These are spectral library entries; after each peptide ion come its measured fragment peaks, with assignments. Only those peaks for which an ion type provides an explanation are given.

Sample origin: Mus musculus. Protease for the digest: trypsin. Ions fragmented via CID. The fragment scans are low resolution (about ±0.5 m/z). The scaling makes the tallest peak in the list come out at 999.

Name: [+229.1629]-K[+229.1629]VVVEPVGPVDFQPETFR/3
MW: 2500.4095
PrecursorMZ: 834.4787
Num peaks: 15
393.57 410 b3++
442.82 335 b4++
507.40 878 b5++
556.14 840 b6++
605.63 848 b7++
634.28 999 b8++
647.15 276 y11++
649.38 644 y5
789.94 836 b11++
924.53 517 y7
1013.77 739 b5
1039.54 463 y8
1209.93 383 b7
1235.71 341 y10
1292.73 508 y11
Certainty: 99%

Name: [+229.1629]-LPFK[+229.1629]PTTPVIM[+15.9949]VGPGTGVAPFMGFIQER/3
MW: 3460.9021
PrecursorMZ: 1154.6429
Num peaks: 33
432.18 198 y3
720.68 253 b9++
777.30 720 b10++
804.21 234 y15++
832.90 340 y16++
850.52 422 b11++
900.41 851 b12++
928.82 943 b13++
944.81 270 b4
1047.31 174 b16-H2O++
1056.40 386 b16++
1075.92 426 b17-H2O++
1085.07 426 b17++
1124.69 999 y9
1125.67 613 y9 iso1
1170.16 357 b19++
1177.72 177 y10-H2O
1195.73 633 y10
1196.69 546 y10 iso1
1243.83 479 b7
1351.88 207 y12
1438.64 286 y25++
1439.89 301 b9
1452.89 218 y13
1453.92 169 y13 iso1
1552.97 325 b10
1606.94 659 y15
1607.94 463 y15 iso1
1663.93 532 y16
1664.89 506 y16 iso1
1799.24 250 b12
1856.19 239 b13
1857.26 247 b13 iso1
Certainty: 99%